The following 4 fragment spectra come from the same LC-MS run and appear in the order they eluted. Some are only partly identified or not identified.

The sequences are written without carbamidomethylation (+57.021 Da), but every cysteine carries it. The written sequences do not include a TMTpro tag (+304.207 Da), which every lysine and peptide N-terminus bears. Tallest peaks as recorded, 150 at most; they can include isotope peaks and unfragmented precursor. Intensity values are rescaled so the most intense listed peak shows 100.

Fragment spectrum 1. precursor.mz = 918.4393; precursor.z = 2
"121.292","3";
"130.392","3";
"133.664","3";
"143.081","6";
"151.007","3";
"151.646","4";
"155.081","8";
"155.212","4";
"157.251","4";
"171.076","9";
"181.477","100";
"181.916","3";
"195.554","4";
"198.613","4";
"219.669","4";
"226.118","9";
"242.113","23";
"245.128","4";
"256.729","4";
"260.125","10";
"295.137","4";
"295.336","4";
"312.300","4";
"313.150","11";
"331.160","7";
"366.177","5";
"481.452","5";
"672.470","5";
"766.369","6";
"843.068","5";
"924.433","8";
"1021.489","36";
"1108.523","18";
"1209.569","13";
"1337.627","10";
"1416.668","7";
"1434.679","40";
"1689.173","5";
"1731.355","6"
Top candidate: no reliable match
Measured neutral mass: 1834.864 Da

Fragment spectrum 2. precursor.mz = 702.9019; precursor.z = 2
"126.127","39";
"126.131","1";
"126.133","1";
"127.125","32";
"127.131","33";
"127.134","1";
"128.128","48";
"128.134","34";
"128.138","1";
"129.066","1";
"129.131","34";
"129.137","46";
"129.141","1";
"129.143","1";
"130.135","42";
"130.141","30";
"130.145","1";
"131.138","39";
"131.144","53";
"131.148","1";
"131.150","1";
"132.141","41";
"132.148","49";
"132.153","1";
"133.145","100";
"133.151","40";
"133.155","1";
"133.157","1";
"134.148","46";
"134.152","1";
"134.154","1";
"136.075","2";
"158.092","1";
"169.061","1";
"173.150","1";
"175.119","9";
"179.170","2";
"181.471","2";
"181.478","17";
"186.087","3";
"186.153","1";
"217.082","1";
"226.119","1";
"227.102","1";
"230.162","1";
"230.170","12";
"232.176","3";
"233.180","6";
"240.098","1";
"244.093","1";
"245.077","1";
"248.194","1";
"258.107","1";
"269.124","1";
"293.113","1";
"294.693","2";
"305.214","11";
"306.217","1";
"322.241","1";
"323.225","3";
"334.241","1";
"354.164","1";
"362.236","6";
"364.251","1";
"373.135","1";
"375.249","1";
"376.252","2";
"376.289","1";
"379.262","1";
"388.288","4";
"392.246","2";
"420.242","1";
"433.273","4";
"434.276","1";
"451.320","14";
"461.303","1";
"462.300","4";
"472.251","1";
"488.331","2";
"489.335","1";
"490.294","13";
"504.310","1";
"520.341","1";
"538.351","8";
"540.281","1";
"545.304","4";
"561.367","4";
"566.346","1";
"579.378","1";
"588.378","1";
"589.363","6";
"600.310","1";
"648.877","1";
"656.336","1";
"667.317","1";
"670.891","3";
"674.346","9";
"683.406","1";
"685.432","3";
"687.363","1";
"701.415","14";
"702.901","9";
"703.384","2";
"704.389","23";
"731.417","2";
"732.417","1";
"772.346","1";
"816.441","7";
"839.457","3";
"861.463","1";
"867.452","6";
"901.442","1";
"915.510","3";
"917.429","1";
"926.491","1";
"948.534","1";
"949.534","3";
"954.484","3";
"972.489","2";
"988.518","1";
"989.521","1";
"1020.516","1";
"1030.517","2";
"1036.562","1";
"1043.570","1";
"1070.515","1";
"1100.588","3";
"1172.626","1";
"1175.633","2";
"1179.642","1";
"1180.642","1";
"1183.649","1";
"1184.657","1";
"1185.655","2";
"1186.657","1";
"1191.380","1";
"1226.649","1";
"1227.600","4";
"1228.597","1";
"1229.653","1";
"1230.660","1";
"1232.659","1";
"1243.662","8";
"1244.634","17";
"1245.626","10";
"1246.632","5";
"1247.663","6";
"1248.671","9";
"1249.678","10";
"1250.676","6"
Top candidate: GQVDYSK (uncertain)
Measured neutral mass: 1403.789 Da
Peak labels:
* 451.320 = y1 +K
* 538.351 = y2 +S
* 816.441 = y4 +DY
* 915.510 = y5 +V
* 1043.570 = y6 +Q
* 362.236 = b1 +G
* 490.294 = b2 +Q
* 589.363 = b3 +V
* 867.452 = b5 +DY
* 954.484 = b6 +S
* 520.341 = y2-H2O
* 683.406 = y3-H2O
* 687.363 = b4-NH3
* 334.241 = a1
* 462.300 = a2
* 561.367 = a3
* 839.457 = a5
* 926.491 = a6
* 702.901 = prec²⁺
* 136.075 = immonium Y
* 305.214 = cleaved tag
* 126.127 = tag reporter
* 126.131 = tag reporter
* 126.133 = tag reporter
* 127.125 = tag reporter
* 127.131 = tag reporter
* 127.134 = tag reporter
* 128.128 = tag reporter
* 128.134 = tag reporter
* 128.138 = tag reporter
* 129.131 = tag reporter
* 129.137 = tag reporter
* 129.141 = tag reporter
* 129.143 = tag reporter
* 130.135 = tag reporter
* 130.141 = tag reporter
* 130.145 = tag reporter
* 131.138 = tag reporter
* 131.144 = tag reporter
* 131.148 = tag reporter
* 131.150 = tag reporter
* 132.141 = tag reporter
* 132.148 = tag reporter
* 132.153 = tag reporter
* 133.145 = tag reporter
* 133.151 = tag reporter
* 133.155 = tag reporter
* 133.157 = tag reporter
* 134.148 = tag reporter
* 134.152 = tag reporter
* 134.154 = tag reporter
* 306.217 = cleaved tag+i
Looks chimeric with: AIQDEQLER, charge 2, m/z 703.38; its peaks: y1 175.119, b2 489.335, y4 545.304, y5 674.346, b4 732.417, b5 861.463, y7 917.429, b6 989.521, y8 1030.517

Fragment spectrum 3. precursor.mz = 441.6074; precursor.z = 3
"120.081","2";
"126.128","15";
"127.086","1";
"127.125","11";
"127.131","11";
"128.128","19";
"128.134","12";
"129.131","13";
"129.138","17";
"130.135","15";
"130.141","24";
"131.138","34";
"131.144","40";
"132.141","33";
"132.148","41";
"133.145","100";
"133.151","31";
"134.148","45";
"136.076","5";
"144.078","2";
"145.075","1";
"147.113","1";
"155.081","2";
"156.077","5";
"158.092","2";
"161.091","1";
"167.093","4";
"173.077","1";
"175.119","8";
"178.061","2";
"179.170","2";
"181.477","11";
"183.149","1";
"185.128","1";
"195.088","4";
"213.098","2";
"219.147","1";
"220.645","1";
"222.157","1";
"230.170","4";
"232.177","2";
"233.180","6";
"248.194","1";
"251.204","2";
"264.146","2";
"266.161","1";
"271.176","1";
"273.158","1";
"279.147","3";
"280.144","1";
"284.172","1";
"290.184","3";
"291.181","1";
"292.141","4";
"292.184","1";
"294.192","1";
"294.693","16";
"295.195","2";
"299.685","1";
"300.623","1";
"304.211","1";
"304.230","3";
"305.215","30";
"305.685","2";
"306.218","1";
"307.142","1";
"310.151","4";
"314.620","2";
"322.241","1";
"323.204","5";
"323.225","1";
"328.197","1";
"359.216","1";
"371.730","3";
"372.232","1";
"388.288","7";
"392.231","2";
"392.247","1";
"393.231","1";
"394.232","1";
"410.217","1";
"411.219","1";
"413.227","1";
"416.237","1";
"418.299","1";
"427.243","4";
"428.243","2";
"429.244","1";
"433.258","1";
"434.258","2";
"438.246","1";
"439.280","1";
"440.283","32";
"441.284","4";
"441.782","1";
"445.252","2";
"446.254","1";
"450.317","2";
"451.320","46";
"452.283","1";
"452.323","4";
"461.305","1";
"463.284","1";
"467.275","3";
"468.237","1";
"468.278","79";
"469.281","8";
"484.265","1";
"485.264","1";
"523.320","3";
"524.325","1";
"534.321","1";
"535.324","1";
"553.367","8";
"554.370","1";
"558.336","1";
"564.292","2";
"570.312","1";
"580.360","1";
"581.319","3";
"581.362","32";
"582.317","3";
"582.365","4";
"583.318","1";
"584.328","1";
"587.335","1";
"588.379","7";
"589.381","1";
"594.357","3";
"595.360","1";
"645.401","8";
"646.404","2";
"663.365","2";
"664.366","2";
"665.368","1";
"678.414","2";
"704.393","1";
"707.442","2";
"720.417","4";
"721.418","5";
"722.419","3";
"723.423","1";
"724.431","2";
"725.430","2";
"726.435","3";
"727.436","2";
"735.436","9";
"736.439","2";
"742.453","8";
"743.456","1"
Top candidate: unknown
Measured neutral mass: 1321.800 Da

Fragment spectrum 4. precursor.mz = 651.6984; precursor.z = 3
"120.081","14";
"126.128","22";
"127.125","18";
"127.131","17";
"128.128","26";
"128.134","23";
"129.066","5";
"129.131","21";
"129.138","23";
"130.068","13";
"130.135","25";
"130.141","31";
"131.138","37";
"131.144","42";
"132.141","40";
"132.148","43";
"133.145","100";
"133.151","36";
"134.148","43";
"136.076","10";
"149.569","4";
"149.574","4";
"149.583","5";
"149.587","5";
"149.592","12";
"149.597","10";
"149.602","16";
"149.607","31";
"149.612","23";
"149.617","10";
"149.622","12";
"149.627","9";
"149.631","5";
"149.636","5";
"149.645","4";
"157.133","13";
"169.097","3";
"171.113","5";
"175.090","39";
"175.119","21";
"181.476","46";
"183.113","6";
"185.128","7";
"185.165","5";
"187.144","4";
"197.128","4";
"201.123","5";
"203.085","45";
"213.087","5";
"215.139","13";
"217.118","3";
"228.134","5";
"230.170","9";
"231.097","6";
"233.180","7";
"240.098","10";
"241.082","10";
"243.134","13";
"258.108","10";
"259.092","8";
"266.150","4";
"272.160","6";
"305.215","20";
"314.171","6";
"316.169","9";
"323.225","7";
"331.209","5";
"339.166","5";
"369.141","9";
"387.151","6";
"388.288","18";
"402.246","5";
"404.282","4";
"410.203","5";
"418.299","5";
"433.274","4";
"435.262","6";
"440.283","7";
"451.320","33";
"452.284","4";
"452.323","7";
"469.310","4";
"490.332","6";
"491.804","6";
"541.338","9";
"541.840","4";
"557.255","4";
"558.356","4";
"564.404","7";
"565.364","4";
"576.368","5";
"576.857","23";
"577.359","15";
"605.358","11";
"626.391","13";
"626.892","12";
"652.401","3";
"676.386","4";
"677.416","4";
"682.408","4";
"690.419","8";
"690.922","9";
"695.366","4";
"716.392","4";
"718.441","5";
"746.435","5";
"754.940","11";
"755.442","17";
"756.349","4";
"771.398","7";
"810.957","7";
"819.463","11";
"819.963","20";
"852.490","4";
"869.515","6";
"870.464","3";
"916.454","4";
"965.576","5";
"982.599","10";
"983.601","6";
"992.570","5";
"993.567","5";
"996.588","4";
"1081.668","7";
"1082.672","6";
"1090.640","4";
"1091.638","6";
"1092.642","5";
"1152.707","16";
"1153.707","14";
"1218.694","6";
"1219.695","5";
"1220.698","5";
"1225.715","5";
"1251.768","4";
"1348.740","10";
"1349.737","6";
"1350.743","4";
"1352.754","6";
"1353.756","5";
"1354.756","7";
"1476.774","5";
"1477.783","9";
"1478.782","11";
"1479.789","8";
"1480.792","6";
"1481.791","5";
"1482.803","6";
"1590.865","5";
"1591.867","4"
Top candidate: none found
Measured neutral mass: 1952.073 Da

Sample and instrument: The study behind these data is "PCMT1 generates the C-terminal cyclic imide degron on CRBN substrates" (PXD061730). Organisms in this study: Homo sapiens and Mus musculus. The study tests whether the enzyme PCMT1 forms the C-terminal cyclic imide degron recognised by cereblon (CRBN), and how PCMT1 and CRBN regulate substrates such as GLUL and PPA1. The deposited runs are high-pH fractions of one TMT-multiplexed proteome of hippocampus from wild-type and Crbn knockout mice, with 4 mice per genotype. Urea lysis, reduction and alkylation, methanol-chloroform precipitation, Lys-C/trypsin digestion, TMTpro 16-plex labelling, high-pH reverse-phase fractionation into 20 pooled fractions, LC-MS/MS on an Orbitrap Eclipse. Sample details: run type: fraction series; material: hippocampus; tmt channels: wild type and Crbn knockout mice (4 each); fraction: 4. Protease: trypsin. Mass spectrometer Orbitrap Eclipse, fragmentation HCD.